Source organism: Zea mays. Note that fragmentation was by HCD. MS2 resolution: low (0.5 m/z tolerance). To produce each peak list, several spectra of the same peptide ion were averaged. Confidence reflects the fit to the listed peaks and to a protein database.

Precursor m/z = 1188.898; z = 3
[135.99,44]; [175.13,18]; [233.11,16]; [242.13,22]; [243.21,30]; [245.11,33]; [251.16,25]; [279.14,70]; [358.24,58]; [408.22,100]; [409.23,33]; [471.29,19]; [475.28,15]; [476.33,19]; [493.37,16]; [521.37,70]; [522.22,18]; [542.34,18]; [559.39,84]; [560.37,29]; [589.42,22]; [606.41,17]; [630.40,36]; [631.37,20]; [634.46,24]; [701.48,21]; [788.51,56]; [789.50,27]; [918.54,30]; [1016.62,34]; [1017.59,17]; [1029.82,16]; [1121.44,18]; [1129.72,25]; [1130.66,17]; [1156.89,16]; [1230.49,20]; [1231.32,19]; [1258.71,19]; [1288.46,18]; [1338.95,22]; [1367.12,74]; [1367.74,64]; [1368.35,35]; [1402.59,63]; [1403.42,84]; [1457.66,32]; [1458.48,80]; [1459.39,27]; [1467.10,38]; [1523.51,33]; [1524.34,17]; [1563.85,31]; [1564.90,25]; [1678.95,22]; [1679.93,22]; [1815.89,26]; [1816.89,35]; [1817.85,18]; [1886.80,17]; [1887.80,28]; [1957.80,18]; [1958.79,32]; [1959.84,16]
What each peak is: y1 +R = 175.13, y5 = 559.39, y6 +A = 630.40, y7 +A = 701.48, y8 +S = 788.51, y10 +VE = 1016.62, y11 +L = 1129.72, y12 +E = 1258.71, y15 +SSM = 1563.85, y17 +HD = 1815.89, y18 +A = 1886.80, y22++ = 1121.44, y23++ +A = 1156.89, y24++ +F = 1230.49, y27++ +GTD = 1367.12, y28++ +A = 1402.59, b2 +YD = 279.14, b3 +E = 408.22, b4 +L = 521.37, b5 +L = 634.46, y5-NH3 = 542.34, a2 = 251.16, a4 = 493.37, a13 = 1367.74, a5 or y17+++ = 606.41, b16 or y16 = 1678.95, b3 isotope = 409.23, b4 isotope = 522.22, y5 isotope = 560.37, y8 isotope = 789.50, y10 isotope = 1017.59, y11 isotope = 1130.66, y15 isotope = 1564.90, y17 isotope = 1816.89
Suggested sequence: YDELLQAGTDFAALVAAHDSSMELVESAAPASER (0.99)
Modified residues: none; Elemental formula: C153H238N40O56S; Cleavages seen: 20 of 33